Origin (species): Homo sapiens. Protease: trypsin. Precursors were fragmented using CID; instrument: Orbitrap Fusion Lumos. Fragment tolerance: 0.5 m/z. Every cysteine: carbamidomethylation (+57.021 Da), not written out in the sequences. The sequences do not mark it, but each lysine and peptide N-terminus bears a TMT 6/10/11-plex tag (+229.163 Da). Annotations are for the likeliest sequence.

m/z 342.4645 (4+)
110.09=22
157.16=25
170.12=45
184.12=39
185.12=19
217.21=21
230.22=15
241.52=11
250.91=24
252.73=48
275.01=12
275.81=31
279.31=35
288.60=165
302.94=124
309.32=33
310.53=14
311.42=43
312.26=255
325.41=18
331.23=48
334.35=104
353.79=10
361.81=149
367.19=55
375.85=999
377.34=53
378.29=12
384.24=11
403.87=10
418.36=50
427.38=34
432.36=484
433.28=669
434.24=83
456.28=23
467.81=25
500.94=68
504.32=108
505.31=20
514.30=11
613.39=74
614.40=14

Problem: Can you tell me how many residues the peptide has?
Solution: 8 residues in total.

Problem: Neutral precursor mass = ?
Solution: 1365.829 Da, found by subtracting 1.00728 from the m/z and multiplying the difference by 4.

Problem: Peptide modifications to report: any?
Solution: No, there is none to report.

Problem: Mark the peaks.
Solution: 110.09 imm(H), 184.12 b(1)++, 217.21 y(2)++, 288.60 b(5)+++, 309.32 y(4)++, 312.26 b(6)+++, 334.35 y(7)+++, 367.19 b(1), 375.85 b(4)++, 427.38 y(6)++, 432.36 b(5)++, 433.28 y(2), 434.24 y(2) M+1, 467.81 b(6)++, 500.94 y(7)++, 504.32 y(3), 505.31 y(3) M+1, 613.39 b(3), 614.40 b(3) M+1

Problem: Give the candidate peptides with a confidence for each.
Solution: HFVHLAGK [0.99]

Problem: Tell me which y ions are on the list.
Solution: y2, y3, y4, y6 and y7.

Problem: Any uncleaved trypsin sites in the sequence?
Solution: Missed cleavages: none.

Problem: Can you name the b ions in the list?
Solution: b1, b3, b4, b5 and b6.